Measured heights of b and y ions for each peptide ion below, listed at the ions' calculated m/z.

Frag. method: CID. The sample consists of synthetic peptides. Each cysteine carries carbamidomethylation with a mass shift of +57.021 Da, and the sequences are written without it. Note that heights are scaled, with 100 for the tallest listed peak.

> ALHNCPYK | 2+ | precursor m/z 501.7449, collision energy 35
147.113	2	y1+
185.128	2	b2+
284.133	1	y4++
310.176	1	y2+
322.187	10	b3+
341.155	1	y5++
347.160	2	b6++
407.229	8	y3+
409.684	100	y6++
436.230	6	b4+
466.226	13	y7++
567.260	6	y4+
596.261	5	b5+
681.302	20	y5+
693.314	3	b6+
818.361	14	y6+
856.377	9	b7+
931.445	1	y7+

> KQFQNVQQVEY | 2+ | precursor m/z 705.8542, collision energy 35
257.161	2	b2+
311.124	11	y2+
323.669	1	b5++
373.203	1	b6++
404.229	3	b3+
410.192	6	y3+
437.233	2	b7++
501.262	9	b8++
532.288	7	b4+
538.251	9	y4+
550.796	19	b9++
615.317	100	b10++
646.331	3	b5+
666.309	15	y5+
745.399	27	b6+
765.378	2	y6+
873.458	22	b7+
879.421	4	y7+
1001.516	21	b8+
1007.479	2	y8+
1100.585	59	b9+
1154.548	2	y9+
1229.627	2	b10+
1282.606	1	y10+

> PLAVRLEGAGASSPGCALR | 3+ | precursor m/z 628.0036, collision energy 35
175.119	1	y1+
211.144	3	b2+
260.139	1	y4++
269.179	1	b5++
282.181	2	b3+
288.203	2	y2+
337.176	38	y6++
359.240	3	y3+
380.692	10	y7++
381.250	10	b4+
390.242	4	b7++
418.753	2	b8++
424.208	2	y8++
454.272	8	b9++
459.727	3	y9++
482.782	7	b10++
488.237	4	y10++
518.301	37	b11++
519.271	9	y4+
523.756	2	y11++
537.351	5	b5+
561.817	35	b12++
576.292	16	y5+
605.333	54	b13++
650.435	2	b6+
653.859	3	b14++
673.330	100	y14++
673.345	100	y6+
682.370	4	b15++
751.381	5	y15++
760.377	27	y7+
762.385	6	b16++
779.477	10	b7+
797.904	2	b17++
800.915	4	y16++
836.499	47	b8+
847.409	26	y8+
854.446	5	b18++
892.975	9	y18++
907.536	7	b9+
918.446	3	y9+
964.557	5	b10+
975.468	4	y10+
1035.595	9	b11+
1103.526	2	y12+
1122.627	3	b12+
1209.659	7	b13+

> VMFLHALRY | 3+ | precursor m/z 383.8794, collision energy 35
182.081	2	y1+
226.137	1	y3++
231.116	8	b2+
314.667	1	b5++
330.185	5	y5++
338.182	1	y2+
378.185	1	b3+
386.727	1	y6++
406.728	1	b7++
451.266	1	y3+
460.261	100	y7++
484.779	1	b8++
491.269	1	b4+
522.303	3	y4+
525.781	31	y8++
628.328	1	b5+
659.362	1	y5+
772.446	1	y6+
919.515	1	y7+

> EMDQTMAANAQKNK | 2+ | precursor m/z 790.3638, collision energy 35
261.090	16	b2+
261.156	16	y2+
376.117	3	b3+
387.217	1	y7++
389.251	15	y3+
488.256	3	y9++
504.176	3	b4+
517.309	11	y4+
538.779	6	y10++
588.346	30	y5+
602.809	85	y11++
605.224	10	b5+
660.290	76	b12++
660.322	76	y12++
702.389	48	y6+
717.311	7	b13++
725.842	63	y13++
736.264	36	b6+
773.426	100	y7+
807.301	5	b7+
844.464	98	y8+
878.338	6	b8+
975.504	80	y9+
992.381	5	b9+
1063.418	13	b10+
1076.552	53	y10+
1191.477	9	b11+
1204.610	7	y11+
1319.572	17	b12+
1319.637	17	y12+
1433.615	10	b13+
1450.678	1	y13+

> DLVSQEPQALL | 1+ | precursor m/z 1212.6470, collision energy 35
415.219	1	b4+
444.282	1	y4+
541.334	38	y5+
543.277	1	b5+
670.377	4	y6+
672.320	5	b6+
769.373	1	b7+
798.436	3	y7+
885.468	11	y8+
897.431	4	b8+
968.468	36	b9+
984.536	4	y9+
1081.552	100	b10+
1097.620	1	y10+

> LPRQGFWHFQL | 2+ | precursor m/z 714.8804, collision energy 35
211.144	1	b2+
260.160	4	y2+
350.200	1	b6++
367.245	3	b3+
407.229	10	y3+
439.221	2	y6++
443.240	1	b7++
495.304	5	b4+
511.770	28	b8++
531.761	2	y8++
544.288	20	y4+
552.325	5	b5+
585.304	52	b9++
609.812	40	y9++
649.333	100	b10++
658.338	74	y10++
699.394	26	b6+
730.367	7	y5+
877.436	2	y6+
885.473	33	b7+
934.457	3	y7+
1022.532	51	b8+
1062.516	3	y8+
1169.600	23	b9+
1218.617	2	y9+
1315.669	1	y10+

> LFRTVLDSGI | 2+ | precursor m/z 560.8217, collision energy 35
189.123	18	y2+
261.160	6	b2+
276.155	28	y3+
309.192	1	b5++
365.734	1	b6++
391.182	36	y4+
417.261	22	b3+
423.248	6	b7++
430.745	1	y8++
466.764	18	b8++
495.274	62	b9++
504.266	33	y5+
504.280	33	y9++
518.309	6	b4+
603.335	4	y6+
617.377	54	b5+
704.383	14	y7+
730.461	100	b6+
845.488	72	b7+
860.484	19	y8+
932.520	44	b8+
989.541	46	b9+
1007.552	5	y9+

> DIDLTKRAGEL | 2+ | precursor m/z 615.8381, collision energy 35
229.118	11	b2+
261.145	2	y2+
273.156	1	y5++
318.166	2	y3+
337.203	1	y6++
344.145	33	b3+
387.727	12	y7++
389.203	4	y4+
421.740	3	b7++
444.269	53	y8++
457.229	11	b4+
457.259	11	b8++
501.783	82	y9++
545.304	27	y5+
550.291	45	b10++
558.277	100	b5+
558.325	100	y10++
673.399	30	y6+
686.372	1	b6+
774.447	53	y7+
842.473	13	b7+
887.531	16	y8+
913.510	6	b8+
970.532	7	b9+
1002.558	25	y9+
1099.574	1	b10+

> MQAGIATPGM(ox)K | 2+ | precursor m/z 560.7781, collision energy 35
260.106	39	b2+
275.139	1	y5++
294.148	1	y2+
331.143	19	b3+
351.170	2	y3+
367.199	1	y7++
388.165	6	b4+
431.229	5	y9++
448.222	46	y4+
495.258	7	y10++
501.249	36	b5+
549.270	25	y5+
572.286	10	b6+
620.307	89	y6+
673.334	22	b7+
733.391	9	y7+
790.413	39	y8+
861.450	100	y9+
974.443	5	b10+
989.508	2	y10+

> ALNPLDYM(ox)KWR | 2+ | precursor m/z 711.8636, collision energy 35
299.171	6	b3+
361.198	10	y2+
396.224	2	b4+
400.200	1	y5++
457.713	1	y6++
489.293	6	y3+
509.308	2	b5+
514.255	3	y7++
531.768	1	b9++
562.781	100	y8++
619.803	87	y9++
624.335	9	b6+
636.329	6	y4+
676.345	8	y10++
787.398	2	b7+
799.392	30	y5+
914.419	19	y6+
934.434	3	b8+
1027.503	5	y7+
1062.529	2	b9+
1124.556	48	y8+
1238.599	5	y9+
1248.608	3	b10+

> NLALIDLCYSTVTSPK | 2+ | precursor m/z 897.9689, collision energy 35
299.171	21	b3+
331.198	26	y3+
412.255	27	b4+
432.245	13	y4+
525.340	22	b5+
531.314	10	y5+
578.289	1	y10++
632.361	23	y6+
640.366	18	b6+
692.345	3	y12++
719.393	42	y7+
748.887	8	y13++
753.451	20	b7+
784.405	64	y14++
840.948	4	y15++
882.457	38	y8+
913.481	9	b8+
1042.487	68	y9+
1076.544	18	b9+
1155.571	34	y10+
1163.577	13	b10+
1264.624	3	b11+
1270.598	100	y11+
1363.693	9	b12+
1383.682	58	y12+
1464.740	32	b13+
1496.766	20	y13+
1551.772	11	b14+
1567.804	6	y14+
1648.825	1	b15+

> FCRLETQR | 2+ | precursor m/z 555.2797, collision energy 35
175.119	20	y1+
267.138	1	y4++
289.149	1	b4++
303.178	7	y2+
308.106	16	b2+
401.730	21	y6++
404.195	90	b6++
404.225	90	y3+
464.207	34	b3+
468.224	4	b7++
481.745	15	y7++
533.268	80	y4+
577.292	11	b4+
646.352	68	y5+
706.334	100	b5+
802.453	1	y6+
807.382	15	b6+
935.440	52	b7+
962.484	1	y7+

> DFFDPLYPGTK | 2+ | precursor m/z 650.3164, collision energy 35
248.160	1	y2+
263.103	29	b2+
283.153	1	y5++
305.182	1	y3+
388.221	14	y7++
402.235	89	y4+
410.171	14	b3+
445.735	1	y8++
519.269	19	y9++
525.198	45	b4+
565.298	17	y5+
622.251	8	b5+
678.382	3	y6+
735.335	11	b6+
775.435	100	y7+
890.462	59	y8+
898.398	92	b7+
995.451	1	b8+
1037.530	51	y9+
1052.472	1	b9+
1153.520	4	b10+